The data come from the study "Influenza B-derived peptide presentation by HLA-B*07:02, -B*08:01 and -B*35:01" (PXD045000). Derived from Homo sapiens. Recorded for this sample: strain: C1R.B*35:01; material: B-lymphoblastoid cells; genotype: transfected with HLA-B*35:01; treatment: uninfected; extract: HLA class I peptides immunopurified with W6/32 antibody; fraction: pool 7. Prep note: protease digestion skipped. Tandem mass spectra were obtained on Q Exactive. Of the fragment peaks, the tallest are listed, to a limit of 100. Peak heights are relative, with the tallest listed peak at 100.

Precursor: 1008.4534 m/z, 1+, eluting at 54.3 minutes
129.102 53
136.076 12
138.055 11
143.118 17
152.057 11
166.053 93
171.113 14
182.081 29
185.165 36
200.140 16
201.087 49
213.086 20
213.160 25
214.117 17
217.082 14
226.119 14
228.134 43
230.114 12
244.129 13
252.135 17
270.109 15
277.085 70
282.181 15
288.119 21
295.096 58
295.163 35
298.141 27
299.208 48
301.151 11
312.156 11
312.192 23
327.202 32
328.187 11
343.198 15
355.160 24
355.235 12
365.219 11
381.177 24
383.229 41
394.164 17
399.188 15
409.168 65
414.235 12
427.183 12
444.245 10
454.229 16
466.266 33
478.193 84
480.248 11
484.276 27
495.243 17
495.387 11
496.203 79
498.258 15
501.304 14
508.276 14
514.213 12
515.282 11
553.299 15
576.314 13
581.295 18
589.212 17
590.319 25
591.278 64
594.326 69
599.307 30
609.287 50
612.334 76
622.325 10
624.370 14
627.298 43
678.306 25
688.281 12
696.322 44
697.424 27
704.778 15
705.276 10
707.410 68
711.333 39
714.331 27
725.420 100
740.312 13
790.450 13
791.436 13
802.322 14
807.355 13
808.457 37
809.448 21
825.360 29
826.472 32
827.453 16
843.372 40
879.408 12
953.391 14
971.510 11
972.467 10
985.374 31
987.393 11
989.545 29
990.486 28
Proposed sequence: EPAESLSEF (prob. 99%)
Modified residues: none
Chemical formula: C44H65N9O18
Theoretical neutral mass: 1007.4448 Da
Error: +1.4 ppm
Matched intensity: 19%
From protein: E3 SUMO-protein ligase CBX4 (CBX4, O00257)
Species: Homo sapiens
Neutral mass: 1007.446 Da
Assignments:
ion	m/z
b3	298.141
a4	399.188
b4-H2O	409.168
b4	427.183
y4	495.243
b5-H2O	496.203
b5	514.213
a6	599.307
b6-H2O	609.287
b6	627.298
b7-H2O	696.322
b7	714.331
b8-H2O	825.360
b8	843.372
y8	879.408